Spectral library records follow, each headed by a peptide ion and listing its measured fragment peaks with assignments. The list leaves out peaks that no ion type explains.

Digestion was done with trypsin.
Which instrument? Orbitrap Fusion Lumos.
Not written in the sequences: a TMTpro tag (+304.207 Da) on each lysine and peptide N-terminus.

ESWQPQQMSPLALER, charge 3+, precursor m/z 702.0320
159.091 23 W immonium
175.118 13 y1
198.123 7 int. QP-CO
226.118 46 int. QP
257.125 5 int. QQ
274.119 4 int. SW
282.181 6 int. PLA
298.175 3 int. SPL
305.214 5 whole tag
349.713 8 y6(2+)
354.175 32 int. QPQ
369.213 4 int. SPLA
406.263 5 a1
417.245 8 y3
434.257 45 b1
488.281 13 y4
493.292 8 a2
503.278 10 b2-H2O
513.772 4 y9-H2O(2+)
521.289 70 b2
577.798 5 y10-H2O(2+)
626.820 6 y11-NH3(2+)
679.372 30 a3
689.352 12 b3-H2O
698.418 51 y6
707.368 62 b3
785.449 53 y7
807.430 20 a4
817.412 3 b4-H2O
835.425 100 b4
916.490 56 y8
1026.543 6 y9-H2O
1027.525 16 y9-NH3
1044.548 55 y9
1060.545 5 b6
1155.580 14 y10-NH3
1172.604 6 y10
1269.658 42 y11
Assignment confidence: secure

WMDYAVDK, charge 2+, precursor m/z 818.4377
305.215 69 whole tag
451.319 100 y1
463.301 20 a1
491.295 47 b1
566.348 48 y2
665.414 36 y3
736.453 26 y4
737.361 77 b3
899.517 31 y5
900.425 27 b4
971.464 50 b5
1070.528 29 b6
1185.552 40 b7
Assignment confidence: secure

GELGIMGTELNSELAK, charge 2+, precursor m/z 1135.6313
305.213 24 whole tag
451.320 99 y1
491.277 87 b2
522.355 55 y2
604.361 42 b3
635.443 50 y3
661.383 72 b4
774.465 100 b5
851.516 46 y5
905.508 40 b6
965.553 26 y6
1078.647 34 y7
1365.743 44 y10
Assignment confidence: secure

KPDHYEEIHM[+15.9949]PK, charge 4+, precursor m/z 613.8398
110.071 29 H immonium
305.214 9 whole tag
451.319 20 y1
460.255 9 b6(3+)
460.591 10 b6(3+) isotope
475.301 26 b3(2+)
503.272 67 b7(3+)
543.828 18 b4(2+)
548.373 100 y2
597.841 16 prec-CH4SO(4+)
631.412 26 y3-CH4SO
689.882 15 b6(2+)
754.405 57 b7(2+)
768.466 8 y4-CH4SO
810.951 25 b8(2+)
1069.614 7 b4-NH3
Assignment confidence: probable

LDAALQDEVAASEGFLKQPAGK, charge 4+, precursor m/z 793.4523
227.066 4 int. DE-H2O
242.149 6 int. LQ
244.092 18 int. QD
245.076 14 int. DE
305.214 9 whole tag
338.721 9 y4(2+)
344.144 6 int. DEV
357.176 15 int. LQD
373.134 18 int. QDE
418.298 6 b1
451.319 8 y1
486.218 5 int. LQDE
508.341 21 y2
533.325 11 b2
546.394 4 int. LK
561.368 9 y3-H2O
579.378 13 y3
604.362 21 b3
618.899 18 y6(2+)
675.396 100 b4
676.433 77 y4
748.973 7 y8(2+)
750.483 8 int. GFLK
777.486 24 y9(2+)
787.466 16 y5-NH3
788.482 76 b5
804.489 9 y5
821.521 3 int. FLKQ
842.006 8 y10(2+)
885.522 21 y11(2+)
916.541 29 b6
921.042 15 y12(2+)
948.049 3 y13-NH3(2+)
956.560 18 y13(2+)
1031.568 11 b7
1160.610 23 b8
1259.678 9 b9
1330.716 6 b10
Assignment confidence: secure

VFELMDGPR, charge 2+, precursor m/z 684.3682
305.215 9 whole tag
312.167 9 y3-NH3
329.193 100 y3
404.284 12 b1
680.394 12 b3
688.340 4 y6
793.472 4 b4
924.510 4 b5
1039.543 18 b6
Assignment confidence: secure